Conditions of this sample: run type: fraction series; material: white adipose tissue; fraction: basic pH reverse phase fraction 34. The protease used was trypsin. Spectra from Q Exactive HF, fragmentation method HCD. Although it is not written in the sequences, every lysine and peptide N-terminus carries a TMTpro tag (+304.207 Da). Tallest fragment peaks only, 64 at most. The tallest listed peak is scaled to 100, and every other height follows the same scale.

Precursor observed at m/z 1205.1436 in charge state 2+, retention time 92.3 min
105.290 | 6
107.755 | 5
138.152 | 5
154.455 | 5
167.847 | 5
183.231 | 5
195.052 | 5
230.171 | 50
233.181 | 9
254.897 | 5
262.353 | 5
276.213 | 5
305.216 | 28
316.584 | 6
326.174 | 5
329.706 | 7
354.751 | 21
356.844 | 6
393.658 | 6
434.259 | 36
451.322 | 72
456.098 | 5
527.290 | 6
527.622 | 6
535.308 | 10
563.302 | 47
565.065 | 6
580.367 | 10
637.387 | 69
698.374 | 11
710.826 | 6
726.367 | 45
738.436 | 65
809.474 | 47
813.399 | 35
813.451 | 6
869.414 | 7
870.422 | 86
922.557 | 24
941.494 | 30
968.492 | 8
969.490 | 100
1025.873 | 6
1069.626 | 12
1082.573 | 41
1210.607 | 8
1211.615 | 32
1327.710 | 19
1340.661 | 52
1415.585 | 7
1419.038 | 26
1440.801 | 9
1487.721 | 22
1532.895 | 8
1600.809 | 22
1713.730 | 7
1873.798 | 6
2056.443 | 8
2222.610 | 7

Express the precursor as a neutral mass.
The value is 2408.273 Da, the product of (m/z − 1.00728) and 2.

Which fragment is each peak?
451.322 = y1 | 580.367 = y2 | 637.387 = y3 | 738.436 = y4 | 809.474 = y5 | 922.557 = y6 | 1069.626 = y7 | 1327.710 = y9 | 1440.801 = y10 | 434.259 = b1 | 563.302 = b2 | 726.367 = b3 | 813.399 = b4 | 870.422 = b5 | 969.490 = b6 | 1082.573 = b7 | 1211.615 = b8 | 1340.661 = b9 | 1487.721 = b10 | 1600.809 = b11 | 535.308 = a2 | 698.374 = a3 | 941.494 = a6 | 305.216 = tag ion

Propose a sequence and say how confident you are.
EEYSGVIEEFLATGEK
Match confidence: secure, 99%
Alternative assignments: nothing close

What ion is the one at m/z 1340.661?
m/z 1340.661 is identified as b9, representing the first 9 residues (EEYSGVIEE), charge 1+.

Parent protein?
Aminopeptidase B (Rnpep, Q8VCT3), residues 261 to 276.

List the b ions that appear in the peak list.
b1, b2, b3, b4, b5, b6, b7, b8, b9, b10 and b11.